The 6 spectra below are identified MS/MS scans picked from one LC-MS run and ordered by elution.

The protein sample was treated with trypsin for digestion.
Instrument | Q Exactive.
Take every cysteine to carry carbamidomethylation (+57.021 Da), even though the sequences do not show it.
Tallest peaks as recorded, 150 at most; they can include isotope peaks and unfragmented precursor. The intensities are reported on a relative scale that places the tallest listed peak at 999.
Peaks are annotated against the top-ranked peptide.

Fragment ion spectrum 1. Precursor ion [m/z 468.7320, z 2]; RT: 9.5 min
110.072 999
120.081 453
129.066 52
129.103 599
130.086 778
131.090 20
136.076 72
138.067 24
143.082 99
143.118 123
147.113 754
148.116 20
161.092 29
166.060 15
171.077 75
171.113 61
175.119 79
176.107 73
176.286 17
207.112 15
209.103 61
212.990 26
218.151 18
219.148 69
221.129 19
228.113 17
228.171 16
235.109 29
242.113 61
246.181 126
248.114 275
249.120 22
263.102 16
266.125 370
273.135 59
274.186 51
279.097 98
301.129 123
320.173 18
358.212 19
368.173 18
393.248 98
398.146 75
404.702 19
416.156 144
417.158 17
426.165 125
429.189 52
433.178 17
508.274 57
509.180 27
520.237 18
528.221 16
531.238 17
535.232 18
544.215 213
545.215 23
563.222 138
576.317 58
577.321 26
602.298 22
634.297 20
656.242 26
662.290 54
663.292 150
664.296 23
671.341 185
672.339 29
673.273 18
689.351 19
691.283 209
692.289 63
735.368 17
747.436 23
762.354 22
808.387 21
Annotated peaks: 110.072 immonium H, 120.081 immonium F, 129.066 b2, 129.103 y1-H2O, 130.086 y1-NH3, 131.090 y1-NH3+i, 136.076 immonium Y, 147.113 y1, 148.116 y1+i, 209.103 int. AH, 228.171 y2-H2O, 235.109 int. DF-CO, 246.181 y2, 248.114 b3-H2O, 249.120 b3-H2O+i, 263.102 int. DF, 266.125 b3, 273.135 int. HY-CO, 279.097 int. YD, 301.129 int. HY, 393.248 y3, 404.702 y6²⁺, 416.156 int. HYD, 417.158 int. HYD+i, 426.165 int. YDF, 429.189 b4, 508.274 y4, 544.215 b5, 545.215 b5+i, 563.222 int. HYDF, 663.292 a6, 664.296 a6+i, 671.341 y5, 672.339 y5+i, 673.273 b6-H2O, 691.283 b6, 692.289 b6+i
Candidates, best first:
#1 GAHYDFVK (confident, 99%)

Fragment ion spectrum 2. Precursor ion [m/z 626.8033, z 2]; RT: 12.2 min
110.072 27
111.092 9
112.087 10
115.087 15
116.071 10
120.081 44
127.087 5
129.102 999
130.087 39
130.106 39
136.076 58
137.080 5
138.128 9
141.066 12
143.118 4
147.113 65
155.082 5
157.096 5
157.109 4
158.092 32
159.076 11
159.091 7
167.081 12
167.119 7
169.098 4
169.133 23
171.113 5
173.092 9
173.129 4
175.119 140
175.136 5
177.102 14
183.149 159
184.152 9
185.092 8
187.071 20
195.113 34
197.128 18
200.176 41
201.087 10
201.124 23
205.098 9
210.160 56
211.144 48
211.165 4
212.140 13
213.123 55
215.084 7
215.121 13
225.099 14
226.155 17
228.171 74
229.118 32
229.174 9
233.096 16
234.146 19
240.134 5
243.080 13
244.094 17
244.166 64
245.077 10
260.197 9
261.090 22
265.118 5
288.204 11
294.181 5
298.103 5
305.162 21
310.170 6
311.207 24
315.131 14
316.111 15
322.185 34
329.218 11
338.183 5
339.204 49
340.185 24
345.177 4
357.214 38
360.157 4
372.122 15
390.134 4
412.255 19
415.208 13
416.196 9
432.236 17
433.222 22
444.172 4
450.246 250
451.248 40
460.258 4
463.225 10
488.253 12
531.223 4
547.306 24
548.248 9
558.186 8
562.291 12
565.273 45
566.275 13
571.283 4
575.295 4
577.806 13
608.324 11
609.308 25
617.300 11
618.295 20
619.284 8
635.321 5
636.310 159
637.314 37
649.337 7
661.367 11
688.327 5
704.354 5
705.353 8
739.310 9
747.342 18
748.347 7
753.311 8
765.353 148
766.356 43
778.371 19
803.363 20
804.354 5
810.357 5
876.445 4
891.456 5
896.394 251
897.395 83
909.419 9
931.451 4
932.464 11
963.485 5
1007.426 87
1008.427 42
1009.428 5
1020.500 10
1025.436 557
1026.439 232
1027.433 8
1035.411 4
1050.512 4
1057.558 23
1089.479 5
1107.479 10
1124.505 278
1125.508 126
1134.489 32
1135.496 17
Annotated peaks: 112.087 immonium R-NH3, 120.081 immonium F, 157.109 y1-H2O, 158.092 y1-NH3, 159.076 int. AD-CO, 173.092 int. EA-CO, 175.119 y1, 187.071 int. AD, 200.176 a2, 201.087 int. EA, 201.124 int. VE-CO, 210.160 b2-H2O, 211.144 b2-NH3, 211.165 b2-H2O+i, 228.171 b2, 229.118 int. VE, 229.174 b2+i, 233.096 int. EM-CO, 243.080 int. EM-H2O, 244.094 int. DQ, 261.090 int. EM, 305.162 y2-NH3, 315.131 int. ADQ, 322.185 y2, 329.218 a3, 339.204 b3-H2O, 340.185 b3-NH3, 357.214 b3, 360.157 int. VEM, 372.122 int. EME-H2O, 390.134 int. EME, 432.236 y3-H2O, 433.222 y3-NH3, 444.172 int. EADQ, 450.246 y3, 451.248 y3+i, 460.258 a4, 488.253 b4, 548.248 y4-NH3, 565.273 y4, 566.275 y4+i, 617.300 b5, 618.295 prec-NH3²⁺, 619.284 y5-NH3, 636.310 y5, 637.314 y5+i, 688.327 b6, 747.342 y6-H2O, 748.347 y6-H2O+i, 765.353 y6, 766.356 y6+i, 803.363 b7, 896.394 y7, 897.395 y7+i, 1007.426 y8-H2O, 1008.427 y8-H2O+i, 1009.428 y8-H2O+2i, 1025.436 y8, 1026.439 y8+i, 1107.479 y9-NH3, 1124.505 y9, 1125.508 y9+i
Candidates, best first:
#1 KVEMEADQFR (confident, 99%)

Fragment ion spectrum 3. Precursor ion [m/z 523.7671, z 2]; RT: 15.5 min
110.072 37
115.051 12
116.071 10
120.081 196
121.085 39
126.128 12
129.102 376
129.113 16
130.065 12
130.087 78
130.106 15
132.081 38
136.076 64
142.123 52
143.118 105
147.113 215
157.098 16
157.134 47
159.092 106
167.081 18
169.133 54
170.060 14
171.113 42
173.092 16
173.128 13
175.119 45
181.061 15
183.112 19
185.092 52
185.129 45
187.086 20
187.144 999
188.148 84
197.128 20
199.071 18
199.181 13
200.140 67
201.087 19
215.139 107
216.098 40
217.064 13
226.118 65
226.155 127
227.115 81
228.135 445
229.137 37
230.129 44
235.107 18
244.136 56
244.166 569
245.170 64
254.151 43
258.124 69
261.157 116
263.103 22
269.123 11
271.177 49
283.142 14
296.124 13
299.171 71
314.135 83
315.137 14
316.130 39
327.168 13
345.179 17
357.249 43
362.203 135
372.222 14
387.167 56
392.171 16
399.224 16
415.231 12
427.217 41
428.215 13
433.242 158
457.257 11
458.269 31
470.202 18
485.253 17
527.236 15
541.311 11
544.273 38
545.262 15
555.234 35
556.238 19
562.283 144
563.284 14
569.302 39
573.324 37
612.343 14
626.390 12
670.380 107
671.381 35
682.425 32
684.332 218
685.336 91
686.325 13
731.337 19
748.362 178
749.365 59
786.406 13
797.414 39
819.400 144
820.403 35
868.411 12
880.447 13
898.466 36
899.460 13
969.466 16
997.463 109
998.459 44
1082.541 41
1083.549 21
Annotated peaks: 115.051 b2, 129.102 y1-H2O, 130.087 y1-NH3, 147.113 y1, 159.092 immonium W, 200.140 a3, 228.135 b3, 229.137 b3+i, 261.157 y2, 271.177 a4, 299.171 b4, 345.179 y3-NH3, 362.203 y3, 387.167 int. AWE, 415.231 y4-H2O, 433.242 y4, 457.257 a5, 485.253 b5, 544.273 y5-H2O, 545.262 y5-NH3, 562.283 y5, 563.284 y5+i, 731.337 y6-NH3, 748.362 y6, 749.365 y6+i, 819.400 y7, 820.403 y7+i
Candidates, best first:
#1 GGLAWEATNK (confident, 99%)

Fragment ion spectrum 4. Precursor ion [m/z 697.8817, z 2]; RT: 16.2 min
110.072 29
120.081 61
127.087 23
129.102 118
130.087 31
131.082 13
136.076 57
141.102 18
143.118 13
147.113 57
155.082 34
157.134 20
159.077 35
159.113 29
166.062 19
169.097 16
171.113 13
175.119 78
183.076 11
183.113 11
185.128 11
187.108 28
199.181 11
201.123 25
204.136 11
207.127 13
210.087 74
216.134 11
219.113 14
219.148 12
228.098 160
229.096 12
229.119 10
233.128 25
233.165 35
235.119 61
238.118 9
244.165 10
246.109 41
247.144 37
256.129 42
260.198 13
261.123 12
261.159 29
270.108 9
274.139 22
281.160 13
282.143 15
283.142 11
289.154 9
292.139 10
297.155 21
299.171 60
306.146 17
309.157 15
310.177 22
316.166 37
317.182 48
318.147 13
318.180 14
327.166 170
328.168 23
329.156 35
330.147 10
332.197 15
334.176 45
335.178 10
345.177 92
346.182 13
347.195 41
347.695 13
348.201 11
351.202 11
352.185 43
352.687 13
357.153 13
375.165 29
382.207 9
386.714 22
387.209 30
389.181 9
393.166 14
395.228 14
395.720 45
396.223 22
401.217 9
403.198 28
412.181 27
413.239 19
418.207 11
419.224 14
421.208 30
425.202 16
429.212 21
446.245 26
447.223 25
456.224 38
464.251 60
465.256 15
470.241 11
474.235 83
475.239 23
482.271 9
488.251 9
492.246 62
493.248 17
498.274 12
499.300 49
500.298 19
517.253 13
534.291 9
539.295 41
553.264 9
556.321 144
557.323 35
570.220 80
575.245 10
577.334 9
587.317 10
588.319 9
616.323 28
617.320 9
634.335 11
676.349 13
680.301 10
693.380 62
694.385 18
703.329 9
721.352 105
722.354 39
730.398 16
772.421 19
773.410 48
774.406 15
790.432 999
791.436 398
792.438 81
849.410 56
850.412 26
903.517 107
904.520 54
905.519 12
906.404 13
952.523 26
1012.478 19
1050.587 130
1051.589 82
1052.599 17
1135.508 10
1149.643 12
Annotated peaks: 110.072 immonium H, 120.081 immonium F, 127.087 int. GP-CO, 131.082 int. SA-CO, 143.118 int. AV-CO, 155.082 int. GP, 159.077 int. SA, 171.113 int. AV, 175.119 y1, 219.148 int. VF-CO, 228.098 b3-H2O, 233.165 int. FI-CO, 235.119 int. PH, 246.109 b3, 247.144 int. VF, 261.159 int. FI, 283.142 int. GPGA, 292.139 int. PHG, 317.182 a4, 318.180 int. AVF, 327.166 b4-H2O, 328.168 b4-H2O+i, 345.177 b4, 346.182 b4+i, 347.195 y7²⁺, 347.695 y7²⁺+i, 348.201 int. IPH, 387.209 y8-NH3²⁺, 395.720 y8²⁺, 396.223 y8²⁺+i, 464.251 a5, 465.256 a5+i, 474.235 b5-H2O, 475.239 b5-H2O+i, 482.271 y5-NH3, 492.246 b5, 493.248 b5+i, 499.300 y5, 500.298 y5+i, 517.253 int. PHGPGA, 539.295 y6-NH3, 556.321 y6, 557.323 y6+i, 587.317 b6-H2O, 676.349 y7-NH3, 693.380 y7, 694.385 y7+i, 773.410 y8-NH3, 790.432 y8, 791.436 y8+i, 792.438 y8+2i, 903.517 y9, 904.520 y9+i, 905.519 y9+2i, 1050.587 y10, 1051.589 y10+i, 1052.599 y10+2i
Candidates, best first:
#1 SSAVFIPHGPGAVR (confident, 99%)

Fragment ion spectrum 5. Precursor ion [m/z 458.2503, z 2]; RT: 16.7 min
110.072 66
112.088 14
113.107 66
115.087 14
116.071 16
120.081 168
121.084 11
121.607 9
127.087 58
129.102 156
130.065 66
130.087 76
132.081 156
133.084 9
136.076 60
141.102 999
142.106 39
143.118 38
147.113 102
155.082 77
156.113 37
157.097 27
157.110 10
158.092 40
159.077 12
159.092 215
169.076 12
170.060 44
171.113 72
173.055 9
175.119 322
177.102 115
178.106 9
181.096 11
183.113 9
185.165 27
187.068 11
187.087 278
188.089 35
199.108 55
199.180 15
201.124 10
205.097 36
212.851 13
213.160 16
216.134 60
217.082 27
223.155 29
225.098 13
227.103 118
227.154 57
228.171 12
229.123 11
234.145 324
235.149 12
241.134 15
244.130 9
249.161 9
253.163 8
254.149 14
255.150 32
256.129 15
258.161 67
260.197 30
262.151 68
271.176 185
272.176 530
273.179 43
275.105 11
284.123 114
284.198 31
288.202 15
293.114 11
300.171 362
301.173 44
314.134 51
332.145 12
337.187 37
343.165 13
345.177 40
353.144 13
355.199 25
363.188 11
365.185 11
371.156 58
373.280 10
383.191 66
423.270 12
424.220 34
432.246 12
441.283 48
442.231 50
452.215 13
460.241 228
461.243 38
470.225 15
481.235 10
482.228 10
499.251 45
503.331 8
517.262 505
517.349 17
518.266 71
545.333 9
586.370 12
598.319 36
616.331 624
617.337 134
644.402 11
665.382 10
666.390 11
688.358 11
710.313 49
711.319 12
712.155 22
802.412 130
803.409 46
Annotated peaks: 127.087 int. GP-CO, 129.102 y1-H2O, 130.087 y1-NH3, 147.113 y1, 155.082 int. GP, 157.097 int. VG, 159.092 immonium W, 199.108 int. PE-CO, 216.134 y2-H2O, 217.082 int. ES, 227.103 int. PE, 234.145 y2, 235.149 y2+i, 254.149 int. VGP, 272.176 a2, 273.179 a2+i, 284.123 int. GPE, 300.171 b2, 301.173 b2+i, 314.134 int. PES, 345.177 y3-H2O, 363.188 y3, 371.156 int. GPES, 383.191 int. VGPE, 442.231 y4-H2O, 460.241 y4, 461.243 y4+i, 499.251 y5-H2O, 517.262 y5, 518.266 y5+i, 598.319 y6-H2O, 616.331 y6, 617.337 y6+i, 802.412 y7, 803.409 y7+i
Candidates, best first:
#1 LWVGPESK (confident, 99%)

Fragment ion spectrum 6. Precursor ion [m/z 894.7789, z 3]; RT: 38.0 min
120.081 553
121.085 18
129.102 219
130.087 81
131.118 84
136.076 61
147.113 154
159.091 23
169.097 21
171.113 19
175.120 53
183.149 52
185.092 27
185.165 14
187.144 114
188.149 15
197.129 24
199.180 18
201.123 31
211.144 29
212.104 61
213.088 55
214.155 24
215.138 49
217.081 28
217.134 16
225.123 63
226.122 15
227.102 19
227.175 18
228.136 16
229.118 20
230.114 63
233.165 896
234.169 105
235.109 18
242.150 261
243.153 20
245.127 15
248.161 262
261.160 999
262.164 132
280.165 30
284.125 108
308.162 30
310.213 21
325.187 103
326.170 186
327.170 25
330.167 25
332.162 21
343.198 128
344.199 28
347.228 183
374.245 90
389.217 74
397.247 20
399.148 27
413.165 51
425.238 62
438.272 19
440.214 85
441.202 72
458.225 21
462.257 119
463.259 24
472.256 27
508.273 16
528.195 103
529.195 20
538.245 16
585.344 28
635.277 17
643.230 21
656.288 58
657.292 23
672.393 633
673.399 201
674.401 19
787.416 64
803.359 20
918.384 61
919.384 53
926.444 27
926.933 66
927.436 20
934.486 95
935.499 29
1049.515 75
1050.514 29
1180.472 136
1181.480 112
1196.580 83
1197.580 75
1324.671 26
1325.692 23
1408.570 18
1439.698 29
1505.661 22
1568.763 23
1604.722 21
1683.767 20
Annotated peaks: 120.081 immonium F, 121.085 immonium F+i, 129.102 y1-H2O, 130.087 y1-NH3, 147.113 y1, 169.097 int. PA, 183.149 int. PL-CO, 185.092 int. DP-CO, 187.144 int. TI-CO, 188.149 int. TI-CO+i, 197.129 int. TI-H2O, 201.123 int. VT, 211.144 int. PL, 212.104 int. QT-H2O, 213.088 int. DP, 214.155 int. IQ-CO, 215.138 int. TI, 229.118 int. ID, 230.114 int. QT, 233.165 a2, 234.169 a2+i, 242.150 int. IQ, 243.153 int. IQ+i, 248.161 y2, 261.160 b2, 262.164 b2+i, 284.125 int. DPA, 325.187 int. IQT-H2O, 326.170 int. IDP, 330.167 int. TID, 343.198 int. IQT, 344.199 int. IQT+i, 347.228 y3, 374.245 b3, 389.217 int. FIQ, 399.148 int. DPAD, 413.165 int. PADE, 425.238 int. PLDV, 458.225 int. QTID, 462.257 y4, 463.259 y4+i, 528.195 int. PADED, 529.195 int. PADED+i, 585.344 b5-H2O, 656.288 int. PADEDK, 657.292 int. PADEDK+i, 672.393 y6, 673.399 y6+i, 674.401 y6+2i, 787.416 y7, 926.444 y16²⁺, 934.486 y8, 1049.515 y9, 1050.514 y9+i, 1196.580 y10, 1197.580 y10+i, 1324.671 y11, 1439.698 y12, 1568.763 y13, 1683.767 y14
Candidates, best first:
#1 LFIQTIDPADEDKFDFDPLDVTK (confident, 99%)